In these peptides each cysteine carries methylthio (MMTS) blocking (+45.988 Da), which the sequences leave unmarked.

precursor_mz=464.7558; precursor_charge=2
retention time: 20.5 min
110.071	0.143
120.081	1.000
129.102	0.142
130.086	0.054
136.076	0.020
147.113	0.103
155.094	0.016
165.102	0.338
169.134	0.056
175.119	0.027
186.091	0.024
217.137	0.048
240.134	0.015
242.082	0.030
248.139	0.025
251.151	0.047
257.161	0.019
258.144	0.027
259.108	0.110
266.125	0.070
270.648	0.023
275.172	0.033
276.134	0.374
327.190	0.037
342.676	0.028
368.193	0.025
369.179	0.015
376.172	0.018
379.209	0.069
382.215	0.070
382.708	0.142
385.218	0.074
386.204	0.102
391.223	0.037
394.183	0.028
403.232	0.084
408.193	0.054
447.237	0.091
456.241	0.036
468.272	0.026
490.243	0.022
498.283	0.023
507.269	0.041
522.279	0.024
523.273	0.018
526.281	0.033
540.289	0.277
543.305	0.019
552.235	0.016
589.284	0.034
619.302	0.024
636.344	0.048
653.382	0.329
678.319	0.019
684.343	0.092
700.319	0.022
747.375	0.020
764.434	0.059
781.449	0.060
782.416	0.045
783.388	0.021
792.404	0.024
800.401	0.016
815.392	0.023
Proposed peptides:
* FQIHQQK, 99%
Elemental formula: C42H65N13O11; Error: +4.7 ppm; Explained intensity: 71%; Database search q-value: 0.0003; Neutral mass: 927.497 Da; Residues the ladder does not order: none
Annotated peaks: immonium H (110.07); immonium F (120.08); y1-H2O (129.10); y1-NH3 (130.09); y1 (147.11); a2 (248.14); internal IH (251.15); y2-H2O (257.16); y2-NH3 (258.14); b2-NH3 (259.11); internal HQ (266.13); y4++ (270.65); y2 (275.17); b2 (276.13); y5++ (327.19); internal QIH (379.21); y6-NH3++ (382.71); y3-H2O (385.22); y3-NH3 (386.20); y6++ (391.22); internal HQQ (394.18); y3 (403.23); prec-NH3++ (456.24); a4 (498.28); internal QIHQ (507.27); y4-H2O (522.28); b4 (526.28); y4 (540.29); y5-NH3 (636.34); y5 (653.38)

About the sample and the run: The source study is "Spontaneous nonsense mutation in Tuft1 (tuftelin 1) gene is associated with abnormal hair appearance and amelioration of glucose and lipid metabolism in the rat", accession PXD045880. Sampled organism(s): Rattus norvegicus. The sample: strain: BXH6 recombinant inbred; material: liver; genotype: Tuft1 nonsense mutant. Protease for the digest: trypsin. MS2 spectra: HCD, acquired on Orbitrap Exploris 480.